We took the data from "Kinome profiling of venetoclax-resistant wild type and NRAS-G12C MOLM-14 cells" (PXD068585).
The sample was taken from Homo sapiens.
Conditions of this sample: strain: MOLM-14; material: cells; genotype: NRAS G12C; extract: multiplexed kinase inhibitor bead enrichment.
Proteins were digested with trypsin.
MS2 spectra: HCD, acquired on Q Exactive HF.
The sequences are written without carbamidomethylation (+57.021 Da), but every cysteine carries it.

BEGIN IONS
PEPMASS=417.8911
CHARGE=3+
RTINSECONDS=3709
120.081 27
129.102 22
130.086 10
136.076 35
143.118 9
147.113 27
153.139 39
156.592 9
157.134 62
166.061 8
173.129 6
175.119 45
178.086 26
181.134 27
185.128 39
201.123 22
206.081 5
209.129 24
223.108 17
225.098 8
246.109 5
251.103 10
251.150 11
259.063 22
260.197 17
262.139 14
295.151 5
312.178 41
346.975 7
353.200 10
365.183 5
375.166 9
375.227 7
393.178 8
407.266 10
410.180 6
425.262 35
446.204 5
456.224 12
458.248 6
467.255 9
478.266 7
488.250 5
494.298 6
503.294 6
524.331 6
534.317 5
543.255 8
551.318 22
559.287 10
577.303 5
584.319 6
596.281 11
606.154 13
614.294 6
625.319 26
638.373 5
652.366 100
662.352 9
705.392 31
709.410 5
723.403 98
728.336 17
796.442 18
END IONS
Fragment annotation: 175.119 y1, 312.178 y2, 156.592 y2++, 425.262 y3, 524.331 y4, 638.373 y5, 709.410 y6, 796.442 y7, 467.255 y8++, 206.081 b1, 456.224 b3, 543.255 b4, 614.294 b5, 728.336 b6, 295.151 y2-NH3, 458.248 y8-H2O++, 596.281 b5-H2O, 178.086 a1, 410.180 int. HSAN, 136.076 Y immonium
Peptide call: (+42.01)-YIHSANVLHR, probability 85%
Mods: acetylation on the N-terminus
Elemental formula: C56H86N18O15
Precursor mass error: -0.4 ppm
Observed mass: 1250.651 Da
Order taken from the database: none